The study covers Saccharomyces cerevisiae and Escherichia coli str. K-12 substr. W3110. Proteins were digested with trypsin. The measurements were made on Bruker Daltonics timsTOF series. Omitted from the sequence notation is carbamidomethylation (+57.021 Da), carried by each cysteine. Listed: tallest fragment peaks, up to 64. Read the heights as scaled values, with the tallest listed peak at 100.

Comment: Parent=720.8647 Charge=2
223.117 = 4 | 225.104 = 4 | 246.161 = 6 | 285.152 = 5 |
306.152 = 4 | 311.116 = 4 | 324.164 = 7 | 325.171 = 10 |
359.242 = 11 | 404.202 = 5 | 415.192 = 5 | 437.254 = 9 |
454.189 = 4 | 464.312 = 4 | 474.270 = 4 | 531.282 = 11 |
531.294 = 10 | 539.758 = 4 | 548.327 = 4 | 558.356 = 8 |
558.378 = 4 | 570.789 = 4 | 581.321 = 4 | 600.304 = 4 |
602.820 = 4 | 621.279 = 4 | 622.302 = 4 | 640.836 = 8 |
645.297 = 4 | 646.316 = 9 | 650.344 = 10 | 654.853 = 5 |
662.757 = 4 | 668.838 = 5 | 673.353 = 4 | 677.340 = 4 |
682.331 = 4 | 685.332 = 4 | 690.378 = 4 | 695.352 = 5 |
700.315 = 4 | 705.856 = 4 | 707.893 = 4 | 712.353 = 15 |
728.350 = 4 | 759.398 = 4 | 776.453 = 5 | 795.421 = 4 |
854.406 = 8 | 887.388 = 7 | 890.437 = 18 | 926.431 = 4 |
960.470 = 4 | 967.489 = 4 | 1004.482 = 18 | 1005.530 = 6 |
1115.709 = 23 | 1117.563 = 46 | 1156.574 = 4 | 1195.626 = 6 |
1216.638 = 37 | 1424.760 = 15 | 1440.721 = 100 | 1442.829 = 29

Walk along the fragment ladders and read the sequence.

Given a precursor m/z of 720.8647 and a charge of 2+, the neutral mass equals 1439.715 Da.

y ladder from the C-terminus, baseline water + proton = 19.018:
y? 359.242: +340.224 = a gap (residues unknown)
y? 474.270: +115.028 = D
y? 531.294: +57.024 = G
y? 646.316: +115.022 = D
y? 759.398: +113.082 = L/I
y? 890.437: +131.039 = M
y? 1004.482: +114.045 = N
y? 1117.563: +113.081 = L/I
y? 1216.638: +99.075 = V
Final y -> MH+: 224.08 = a gap that could be H + S

For the b series, read from the N-terminus and start from a proton (1.007):
b? 324.164: +323.157 = a gap that could be H + W
b? 437.254: +113.090 = L/I
b? 682.331: +245.077 = a gap that could be M + N
b? 795.421: +113.090 = L/I

Combined: [224.08 Da]VLNMLDGD[340.224 Da]. These steps give only the mass of each gap. Leu and Ile weigh the same, so both are written L.

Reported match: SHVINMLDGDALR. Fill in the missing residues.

224.08 Da is SH, whose residues add up to 224.091.
340.224 Da is ALR, whose residues add up to 340.222.
The whole peptide comes to 1439.719 Da, against 1439.715 measured.

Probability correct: 0.99
Labelled peaks:
  359.242 y3
  474.270 y4
  531.294 y5
  646.316 y6
  759.398 y7
  890.437 y8
  1004.482 y9
  1117.563 y10
  1216.638 y11
  677.340 y12++
  324.164 b3
  437.254 b4
  682.331 b6
  795.421 b7
  600.304 y11-NH3++
  668.838 y12-NH3++
  306.152 b3-H2O
  712.353 precursor-NH3++
  1440.721 precursor